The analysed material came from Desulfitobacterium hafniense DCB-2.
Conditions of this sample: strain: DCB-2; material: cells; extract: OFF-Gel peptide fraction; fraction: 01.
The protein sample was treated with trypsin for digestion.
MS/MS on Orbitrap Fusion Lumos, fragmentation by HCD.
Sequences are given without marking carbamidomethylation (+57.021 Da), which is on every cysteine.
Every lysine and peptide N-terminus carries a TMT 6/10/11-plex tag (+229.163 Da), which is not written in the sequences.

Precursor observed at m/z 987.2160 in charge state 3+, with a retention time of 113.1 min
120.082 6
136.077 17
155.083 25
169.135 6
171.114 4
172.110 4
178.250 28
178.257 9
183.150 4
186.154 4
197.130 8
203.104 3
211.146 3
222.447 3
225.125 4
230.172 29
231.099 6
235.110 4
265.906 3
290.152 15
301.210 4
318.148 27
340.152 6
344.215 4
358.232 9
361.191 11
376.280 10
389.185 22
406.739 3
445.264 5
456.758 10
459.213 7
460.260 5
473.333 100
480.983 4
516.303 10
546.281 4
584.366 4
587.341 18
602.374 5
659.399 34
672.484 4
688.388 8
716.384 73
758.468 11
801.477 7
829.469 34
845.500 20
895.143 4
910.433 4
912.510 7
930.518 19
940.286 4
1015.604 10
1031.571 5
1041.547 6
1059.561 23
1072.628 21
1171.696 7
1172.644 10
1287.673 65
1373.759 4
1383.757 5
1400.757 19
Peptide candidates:
1. QSAAEITELDLPGYAVGGLSVGEPK - 99%
Modified residues: only the fixed ones; Elemental formula: C126[13C]8H217N29[15N]2O43; Theoretical neutral mass: 2958.5956 Da; Precursor mass error: +10.3 ppm; Matched intensity: 81%; Bonds covered: 20 of 24; From protein: Queuine tRNA-ribosyltransferase (tgt, B8FQV2); Taxon: Desulfitobacterium hafniense; Order not fixed by the main ion series: P12-A15, G18-L19
Assignments:
- 473.333: y2
- 716.384: b5
- 1287.673: b10
- 829.469: b6
- 659.399: y4
- 230.172: tag ion
- 318.148: internal PGY
- 155.083: internal PG
- 1059.561: b8
- 389.185: internal PGYA
- 1072.628: y9
- 845.500: y6
- 930.518: b7
- 1400.757: b11
- 587.341: b4
- 136.077: immonium Y
- 758.468: y5
- 1172.644: b9
- 376.280: y1
- 516.303: b3
- 1015.604: y8
- 358.232: b1
- 688.388: a5
- 801.477: a6
- 1171.696: y10
- 912.510: b7-18
- 459.213: internal TELD
- 231.099: internal TE
- 1041.547: b8-18
- 1031.571: a8
- 445.264: b2
- 602.374: y3
- 171.114: internal AV
- 183.150: internal LP-28
- 235.110: internal YA
- 584.366: y3-18
- 211.146: internal LP
- 203.104: internal TE-28